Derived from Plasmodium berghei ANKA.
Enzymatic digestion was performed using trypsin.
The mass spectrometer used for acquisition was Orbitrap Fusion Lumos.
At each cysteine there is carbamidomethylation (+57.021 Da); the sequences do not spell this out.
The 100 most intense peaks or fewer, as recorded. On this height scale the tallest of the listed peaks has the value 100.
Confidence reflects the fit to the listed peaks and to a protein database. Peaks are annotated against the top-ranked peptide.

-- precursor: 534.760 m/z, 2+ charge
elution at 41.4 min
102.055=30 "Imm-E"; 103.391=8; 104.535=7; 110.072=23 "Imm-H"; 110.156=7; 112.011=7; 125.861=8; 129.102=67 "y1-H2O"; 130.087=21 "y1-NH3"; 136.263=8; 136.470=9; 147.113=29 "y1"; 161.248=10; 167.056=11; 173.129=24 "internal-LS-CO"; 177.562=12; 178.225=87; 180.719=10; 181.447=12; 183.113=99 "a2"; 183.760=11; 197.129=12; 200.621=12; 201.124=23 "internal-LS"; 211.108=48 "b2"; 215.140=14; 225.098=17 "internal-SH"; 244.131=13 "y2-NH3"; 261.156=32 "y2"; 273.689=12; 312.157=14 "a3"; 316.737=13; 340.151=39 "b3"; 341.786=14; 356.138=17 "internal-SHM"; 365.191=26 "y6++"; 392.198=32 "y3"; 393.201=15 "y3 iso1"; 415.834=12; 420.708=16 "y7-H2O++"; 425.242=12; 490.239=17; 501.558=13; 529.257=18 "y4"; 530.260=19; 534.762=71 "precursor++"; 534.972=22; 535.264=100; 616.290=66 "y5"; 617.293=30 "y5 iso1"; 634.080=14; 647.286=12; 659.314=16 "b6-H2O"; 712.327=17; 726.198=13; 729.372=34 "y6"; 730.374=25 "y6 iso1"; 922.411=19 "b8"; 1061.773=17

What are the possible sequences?
[Gln->pyro-Glu]-QVELSHMNK
Conf.: 99%